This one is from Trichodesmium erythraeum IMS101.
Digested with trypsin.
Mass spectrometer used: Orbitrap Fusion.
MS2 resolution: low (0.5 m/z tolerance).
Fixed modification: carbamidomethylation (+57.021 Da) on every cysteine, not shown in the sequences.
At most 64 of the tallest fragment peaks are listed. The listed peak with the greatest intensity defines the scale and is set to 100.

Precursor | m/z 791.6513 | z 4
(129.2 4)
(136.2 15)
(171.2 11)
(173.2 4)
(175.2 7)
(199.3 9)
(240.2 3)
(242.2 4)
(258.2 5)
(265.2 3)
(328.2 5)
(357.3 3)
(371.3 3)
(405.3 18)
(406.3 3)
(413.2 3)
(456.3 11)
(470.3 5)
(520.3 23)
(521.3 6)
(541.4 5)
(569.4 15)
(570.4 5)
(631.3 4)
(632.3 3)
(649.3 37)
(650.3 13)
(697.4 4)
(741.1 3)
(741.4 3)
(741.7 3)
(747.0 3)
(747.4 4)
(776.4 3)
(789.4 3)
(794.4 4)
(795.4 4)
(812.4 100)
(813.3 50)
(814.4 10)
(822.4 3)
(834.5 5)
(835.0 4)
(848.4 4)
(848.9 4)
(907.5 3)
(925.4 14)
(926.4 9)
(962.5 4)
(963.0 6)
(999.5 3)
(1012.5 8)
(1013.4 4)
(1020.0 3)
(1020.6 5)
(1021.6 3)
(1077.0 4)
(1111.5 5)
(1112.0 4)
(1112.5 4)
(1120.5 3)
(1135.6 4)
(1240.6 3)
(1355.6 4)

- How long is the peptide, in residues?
  28 residues.

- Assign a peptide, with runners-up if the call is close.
  VVEQLKPLLDKGDM(ox)IIDGGNSLYEDTER
How sure: 0.99

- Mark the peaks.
  136.2 = immonium Y; 171.2 = a2; 175.2 = y1; 199.3 = b2; 328.2 = b3; 405.3 = y3; 406.3 = y3 M+1; 456.3 = b4; 520.3 = y4; 521.3 = y4 M+1; 541.4 = a5; 569.4 = b5; 570.4 = b5 M+1; 631.3 = y5-18; 649.3 = y5; 650.3 = y5 M+1; 697.4 = b6; 795.4 = y6-17; 812.4 = y6; 813.3 = y6 M+1; 848.4 = b15^2; 925.4 = y7; 926.4 = y7 M+1; 962.5 = b17^2; 1012.5 = y8; 1013.4 = y8 M+1; 1020.6 = b9; 1021.6 = b9 M+1; 1135.6 = b10; 1240.6 = y11; 1355.6 = y12

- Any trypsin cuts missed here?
  1 altogether: after K11.

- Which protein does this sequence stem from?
  6-phosphogluconate dehydrogenase, decarboxylating (Tery_1834, Q114I4), residues 84 to 111.

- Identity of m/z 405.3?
  The signal at m/z 405.3 corresponds to y3, namely the last 3 residues (TER), charge 1+.

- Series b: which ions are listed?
  b2, b3, b4, b5, b6, b9, b10, b15 and b17.